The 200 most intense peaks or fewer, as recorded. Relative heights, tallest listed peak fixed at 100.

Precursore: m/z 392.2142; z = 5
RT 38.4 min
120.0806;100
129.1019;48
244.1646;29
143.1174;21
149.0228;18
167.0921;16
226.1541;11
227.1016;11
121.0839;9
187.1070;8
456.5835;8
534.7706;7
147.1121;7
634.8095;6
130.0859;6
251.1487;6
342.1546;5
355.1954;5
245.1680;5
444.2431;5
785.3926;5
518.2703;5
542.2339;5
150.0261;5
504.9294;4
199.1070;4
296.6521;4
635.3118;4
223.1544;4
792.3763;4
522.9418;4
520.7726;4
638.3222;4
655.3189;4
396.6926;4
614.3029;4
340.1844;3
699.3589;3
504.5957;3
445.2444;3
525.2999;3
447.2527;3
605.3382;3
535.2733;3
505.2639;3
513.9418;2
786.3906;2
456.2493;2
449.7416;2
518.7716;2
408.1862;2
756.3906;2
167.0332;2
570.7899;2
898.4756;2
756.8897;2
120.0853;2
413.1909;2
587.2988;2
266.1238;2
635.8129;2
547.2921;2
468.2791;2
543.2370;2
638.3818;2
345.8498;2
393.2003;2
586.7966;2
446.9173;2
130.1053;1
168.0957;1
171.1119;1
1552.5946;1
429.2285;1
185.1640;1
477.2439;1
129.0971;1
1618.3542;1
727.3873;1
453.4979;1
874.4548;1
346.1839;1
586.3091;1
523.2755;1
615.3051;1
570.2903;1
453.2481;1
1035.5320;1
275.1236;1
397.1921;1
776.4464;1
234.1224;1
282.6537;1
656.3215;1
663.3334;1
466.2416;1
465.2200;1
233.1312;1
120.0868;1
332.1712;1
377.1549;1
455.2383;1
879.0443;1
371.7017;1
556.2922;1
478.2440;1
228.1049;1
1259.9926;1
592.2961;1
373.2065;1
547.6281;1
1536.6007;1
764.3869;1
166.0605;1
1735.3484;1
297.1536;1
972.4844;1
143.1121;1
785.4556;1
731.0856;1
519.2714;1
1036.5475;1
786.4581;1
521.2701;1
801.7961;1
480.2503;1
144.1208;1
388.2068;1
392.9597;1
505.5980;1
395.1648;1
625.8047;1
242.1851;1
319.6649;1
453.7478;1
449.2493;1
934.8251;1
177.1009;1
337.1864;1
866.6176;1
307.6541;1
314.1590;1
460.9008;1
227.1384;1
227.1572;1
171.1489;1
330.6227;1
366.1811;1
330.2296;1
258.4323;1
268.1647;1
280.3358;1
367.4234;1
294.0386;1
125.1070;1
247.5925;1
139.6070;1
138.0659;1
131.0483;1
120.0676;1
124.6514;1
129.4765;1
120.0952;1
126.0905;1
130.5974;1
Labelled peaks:
m/z 147.1121: y1
m/z 244.1646: y2
m/z 373.2065: y3
m/z 187.1070: y3 2+
m/z 444.2431: y4
m/z 638.3222: y5
m/z 319.6649: y5 2+
m/z 785.3926: y6
m/z 898.4756: y7
m/z 449.7416: y7 2+
m/z 1035.5320: y8
m/z 518.2703: y8 2+
m/z 345.8498: y8 3+
m/z 586.7966: y9 2+
m/z 429.2285: y10 3+
m/z 756.3906: y12 2+
m/z 504.5957: y12 3+
m/z 547.2921: y13 3+
m/z 785.4556: b7
m/z 129.1019: y1-H2O
m/z 130.0859: y1-NH3
m/z 226.1541: y2-H2O
m/z 227.1384: y2-NH3
m/z 355.1954: y3-H2O
m/z 453.2481: b8-NH3 2+
m/z 177.1009: a2
m/z 143.1174: int(GI-CO)
m/z 171.1119: int(GI)
m/z 199.1070: int(PE-CO)
m/z 223.1544: int(IH-CO)
m/z 227.1016: int(PE)
m/z 242.1851: int(IK)
m/z 251.1487: int(IH)
m/z 266.1238: int(H(cam)A)
m/z 275.1236: int(HH)
m/z 314.1590: int(FH(cam)-CO)
m/z 340.1844: int(PEI)
m/z 342.1546: int(FH(cam))
m/z 377.1549: int(H(cam)AE-H2O)
m/z 388.2068: int(IHH)
m/z 395.1648: int(H(cam)AE)
m/z 413.1909: int(FH(cam)A)
m/z 455.2383: int(IFH(cam))
m/z 468.2791: int(IKPE)
m/z 477.2439: int(PEIH)
m/z 535.2733: int(HHIF)
m/z 542.2339: int(FH(cam)AE)
m/z 592.2961: int(HIFH(cam))
m/z 614.3029: int(PEIHH)
m/z 727.3873: int(PEIHHI)
m/z 120.0806: immonium F
m/z 130.1053: y1-H2O iso1
m/z 144.1208: int(GI-CO) iso1
m/z 227.1572: y2-H2O iso1
m/z 228.1049: int(PE) iso1
m/z 245.1680: y2 iso1
m/z 346.1839: y8 3+ iso1
m/z 453.7478: b8-NH3 2+ iso1
m/z 504.9294: y12 3+ iso1
m/z 505.2639: y12 3+ iso2
m/z 505.5980: y12 3+ iso3
m/z 518.7716: y8 2+ iso1
m/z 519.2714: y8 2+ iso2
m/z 543.2370: int(FH(cam)AE) iso1
m/z 547.6281: y13 3+ iso1
m/z 587.2988: y9 2+ iso1
m/z 615.3051: int(PEIHH) iso1
m/z 756.8897: y12 2+ iso1
m/z 786.3906: y6 iso1
m/z 786.4581: b7 iso1
Putative peptide: FGIKPEIHHIFH(cam)AEPK
Certainty: 0.90
Modified residues: carbamidomethylation on H12; Formula: C93H137N25O22; Monoisotopic mass: 1956.0370 Da; Share of listed intensity explained: 66%; Backbone bonds with an ion: 12 of 15; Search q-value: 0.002; Protein: Dolichyl-diphosphooligosaccharide--protein glycosyltransferase subunit SWP1 (SWP1, Q02795); Location: 174-189; Taxon: Saccharomyces cerevisiae; Measured neutral mass: 1956.035 Da

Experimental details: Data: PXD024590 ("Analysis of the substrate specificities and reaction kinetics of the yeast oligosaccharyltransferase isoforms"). In terms of species, the sample is from Saccharomyces cerevisiae. The sample: strain: BY4742 derivative; material: purified oligosaccharyltransferase complex; genotype: OST3 complex only (ost6 deletion, OST3 overexpression, OST4-1D4 tag); extract: tryptic peptides, EndoH deglycosylated. Protease: trypsin. Recorded with HCD fragmentation (instrument: Q Exactive).